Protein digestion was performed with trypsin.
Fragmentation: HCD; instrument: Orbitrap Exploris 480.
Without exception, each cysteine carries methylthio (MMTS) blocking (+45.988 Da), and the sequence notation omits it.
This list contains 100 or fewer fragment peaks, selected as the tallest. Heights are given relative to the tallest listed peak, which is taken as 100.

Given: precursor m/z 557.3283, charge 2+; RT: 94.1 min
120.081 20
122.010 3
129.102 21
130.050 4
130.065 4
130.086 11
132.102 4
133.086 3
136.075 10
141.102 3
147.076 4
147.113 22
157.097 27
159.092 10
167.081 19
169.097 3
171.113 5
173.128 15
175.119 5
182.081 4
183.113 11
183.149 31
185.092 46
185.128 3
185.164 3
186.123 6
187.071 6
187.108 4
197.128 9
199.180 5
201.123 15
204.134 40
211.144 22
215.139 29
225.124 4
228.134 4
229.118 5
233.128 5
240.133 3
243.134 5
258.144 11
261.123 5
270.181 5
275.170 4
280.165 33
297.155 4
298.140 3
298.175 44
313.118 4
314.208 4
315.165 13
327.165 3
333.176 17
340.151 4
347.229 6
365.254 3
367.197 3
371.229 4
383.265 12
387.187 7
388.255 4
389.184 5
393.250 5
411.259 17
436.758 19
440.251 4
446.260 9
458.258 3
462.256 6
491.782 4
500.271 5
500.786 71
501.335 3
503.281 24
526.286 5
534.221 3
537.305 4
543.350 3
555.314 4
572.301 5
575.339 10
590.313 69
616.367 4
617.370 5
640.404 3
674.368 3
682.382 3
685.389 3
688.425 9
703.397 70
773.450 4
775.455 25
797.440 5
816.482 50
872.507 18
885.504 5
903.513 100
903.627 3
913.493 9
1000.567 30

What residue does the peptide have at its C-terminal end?
Lysine, K.

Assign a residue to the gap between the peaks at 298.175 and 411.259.
The gap equals 113.084 and corresponds to leucine or isoleucine (L/I), which has a residue mass of 113.084.

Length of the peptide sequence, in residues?
Residue count: 11.

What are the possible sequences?
1. LPSLLSGLEGK	99%

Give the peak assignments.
{"129.102": "y1-H2O", "130.086": "y1-NH3", "147.113": "y1", "157.097": "internal-PS-CO", "167.081": "internal-PS-H2O", "171.113": "internal-GL", "173.128": "internal-SL-CO", "183.113": "internal-SL-H2O", "183.149": "a2", "185.092": "internal-PS", "186.123": "y2-H2O", "187.071": "internal-EG", "187.108": "y2-NH3", "201.123": "internal-SL", "204.134": "y2", "211.144": "b2", "215.139": "internal-LE-CO", "225.124": "internal-LE-H2O", "240.133": "internal-LSG-H2O", "243.134": "internal-LE", "258.144": "internal-LSG", "270.181": "a3", "280.165": "b3-H2O", "298.175": "b3", "314.208": "internal-SLL", "315.165": "y3-H2O", "333.176": "y3", "371.229": "internal-LLSG", "383.265": "a4", "387.187": "internal-SGLE", "393.250": "b4-H2O", "411.259": "b4", "446.260": "y4", "491.782": "y10-H2O^2+", "500.786": "y10^2+", "503.281": "y5", "555.314": "internal-PSLLSG", "572.301": "y6-H2O", "590.313": "y6", "685.389": "y7-H2O", "703.397": "y7", "816.482": "y8", "885.504": "y9-H2O", "903.513": "y9", "1000.567": "y10"}